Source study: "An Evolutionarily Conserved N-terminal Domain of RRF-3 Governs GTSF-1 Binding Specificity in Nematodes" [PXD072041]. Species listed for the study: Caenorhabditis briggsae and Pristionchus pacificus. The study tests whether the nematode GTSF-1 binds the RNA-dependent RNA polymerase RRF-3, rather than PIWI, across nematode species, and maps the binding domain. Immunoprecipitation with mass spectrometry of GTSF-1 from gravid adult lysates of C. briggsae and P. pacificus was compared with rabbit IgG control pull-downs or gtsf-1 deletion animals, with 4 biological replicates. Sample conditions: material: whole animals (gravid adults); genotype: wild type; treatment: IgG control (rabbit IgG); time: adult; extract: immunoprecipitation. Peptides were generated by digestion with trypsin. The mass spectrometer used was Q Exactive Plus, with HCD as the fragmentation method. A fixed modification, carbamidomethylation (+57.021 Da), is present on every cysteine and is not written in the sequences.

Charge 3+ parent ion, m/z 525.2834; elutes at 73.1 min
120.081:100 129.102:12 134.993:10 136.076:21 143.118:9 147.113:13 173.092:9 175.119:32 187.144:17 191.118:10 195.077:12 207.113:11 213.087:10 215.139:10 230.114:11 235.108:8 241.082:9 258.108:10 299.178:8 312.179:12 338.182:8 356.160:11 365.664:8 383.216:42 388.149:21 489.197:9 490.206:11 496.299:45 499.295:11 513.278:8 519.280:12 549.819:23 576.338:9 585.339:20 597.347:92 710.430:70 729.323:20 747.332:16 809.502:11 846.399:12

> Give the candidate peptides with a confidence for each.
QEFATSTVLTIAHR (confident)

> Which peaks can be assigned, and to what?
120.081 [imm. F], 597.347 [y5], 710.430 [y6], 496.299 [y4], 383.216 [y3], 175.119 [y1], 549.819 [y10^2], 388.149 [b3-17], 585.339 [y11^2], 187.144 [internal-LT-28], 747.332 [b7-18], 519.280 [precursor-18^3], 846.399 [b8-18], 312.179 [y2], 809.502 [y7], 230.114 [a2], 499.295 [y9^2], 258.108 [b2], 215.139 [internal-LT], 241.082 [b2-17], 576.338 [y11-18^2], 173.092 [internal-AT], 299.178 [y5^2]

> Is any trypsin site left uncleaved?
It has none.